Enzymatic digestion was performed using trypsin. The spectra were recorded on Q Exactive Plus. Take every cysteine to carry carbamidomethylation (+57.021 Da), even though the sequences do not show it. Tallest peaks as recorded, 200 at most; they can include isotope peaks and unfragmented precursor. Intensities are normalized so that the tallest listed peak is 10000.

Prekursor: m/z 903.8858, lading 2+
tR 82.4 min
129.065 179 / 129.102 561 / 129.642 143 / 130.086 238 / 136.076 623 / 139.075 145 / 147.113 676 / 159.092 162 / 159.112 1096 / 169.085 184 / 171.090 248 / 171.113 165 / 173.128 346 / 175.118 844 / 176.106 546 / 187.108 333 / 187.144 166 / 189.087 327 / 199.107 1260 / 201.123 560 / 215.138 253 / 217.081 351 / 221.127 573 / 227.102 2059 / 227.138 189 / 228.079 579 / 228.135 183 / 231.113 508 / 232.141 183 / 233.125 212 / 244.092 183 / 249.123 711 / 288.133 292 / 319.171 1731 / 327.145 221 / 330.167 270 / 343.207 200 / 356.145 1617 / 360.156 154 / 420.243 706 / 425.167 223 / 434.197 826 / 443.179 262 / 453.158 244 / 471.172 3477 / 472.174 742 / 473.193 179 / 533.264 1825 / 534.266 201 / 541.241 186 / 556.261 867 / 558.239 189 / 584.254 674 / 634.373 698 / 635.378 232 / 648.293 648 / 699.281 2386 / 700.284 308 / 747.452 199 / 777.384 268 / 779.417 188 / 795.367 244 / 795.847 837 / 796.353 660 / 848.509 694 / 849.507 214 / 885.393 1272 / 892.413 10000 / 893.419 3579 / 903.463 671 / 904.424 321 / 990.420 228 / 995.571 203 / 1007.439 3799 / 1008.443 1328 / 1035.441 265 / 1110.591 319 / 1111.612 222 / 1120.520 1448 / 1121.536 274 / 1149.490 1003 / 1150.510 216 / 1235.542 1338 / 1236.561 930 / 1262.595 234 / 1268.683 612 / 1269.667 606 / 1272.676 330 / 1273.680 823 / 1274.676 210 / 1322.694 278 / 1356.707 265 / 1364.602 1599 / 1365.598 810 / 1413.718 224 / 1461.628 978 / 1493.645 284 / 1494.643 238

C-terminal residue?
Arginine, R.

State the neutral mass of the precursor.
Using (m/z − 1.00728) × 2, the mass is 1805.757 Da.

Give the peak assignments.
175.118: y(1) | 232.141: y(2) | 319.171: y(3) | 434.197: y(4) | 533.264: y(5) | 648.293: y(6) | 795.367: y(7) | 892.413: y(8) | 1007.439: y(9) | 1120.520: y(10) | 1235.542: y(11) | 1364.602: y(12) | 1493.645: y(13) | 795.847: y(14)++ | 217.081: b(2) | 443.179: b(4) | 990.420: y(9)-NH3 | 425.167: b(4)-H2O | 189.087: a(2) | 171.113: internal TP-CO | 199.107: internal TP | 227.102: internal PE | 356.145: internal PEE | 360.156: internal DPF | 471.172: internal PEED | 584.254: internal PEEDI | 699.281: internal PEEDID | 472.174: internal PEED isotope | 534.266: y(5) isotope | 700.284: internal PEEDID isotope | 796.353: y(14)++ isotope | 893.419: y(8) isotope | 1008.443: y(9) isotope | 1365.598: y(12) isotope | 1494.643: y(13) isotope

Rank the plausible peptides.
DTPEEDIDPFDVDSGR 99%